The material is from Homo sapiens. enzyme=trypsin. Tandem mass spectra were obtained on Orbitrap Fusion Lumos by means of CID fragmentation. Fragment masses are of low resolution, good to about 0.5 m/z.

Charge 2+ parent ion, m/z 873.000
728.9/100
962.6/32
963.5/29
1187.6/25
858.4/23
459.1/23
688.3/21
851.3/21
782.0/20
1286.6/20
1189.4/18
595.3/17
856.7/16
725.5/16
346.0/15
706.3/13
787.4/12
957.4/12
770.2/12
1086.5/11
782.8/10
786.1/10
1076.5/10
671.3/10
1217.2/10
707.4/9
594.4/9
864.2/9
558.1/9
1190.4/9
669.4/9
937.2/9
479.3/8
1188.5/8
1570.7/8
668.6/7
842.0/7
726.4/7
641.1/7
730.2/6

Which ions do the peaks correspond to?
688.3  y4
787.4  y5 +V
858.4  y6 +A
957.4  y7 +V
479.3  y7++
1086.5  y8 +E
1187.6  y9 +T
594.4  y9++
1286.6  y10 +V
728.9  y12++ +GI
346.0  b3 +(ac)-MDG
459.1  b4 +I
558.1  b5 +V
1570.7  b13
671.3  y4-NH3
641.1  b6-H2O
770.2  b7-H2O
786.1  b13++ or y13++
864.2  p-H2O++
1188.5  y9 M+1

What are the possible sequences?
(ac)-MDGIVTEVAVGVK(tmt)R
Estimated confidence: firm
Other contenders: none in contention

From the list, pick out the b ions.
b3, b4, b5 and b13.

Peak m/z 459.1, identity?
What appears at m/z 459.1 is b4, namely the first 4 residues (MDGI), charge 1+.

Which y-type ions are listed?
y4, y5, y6, y7, y8, y9, y10 and y12.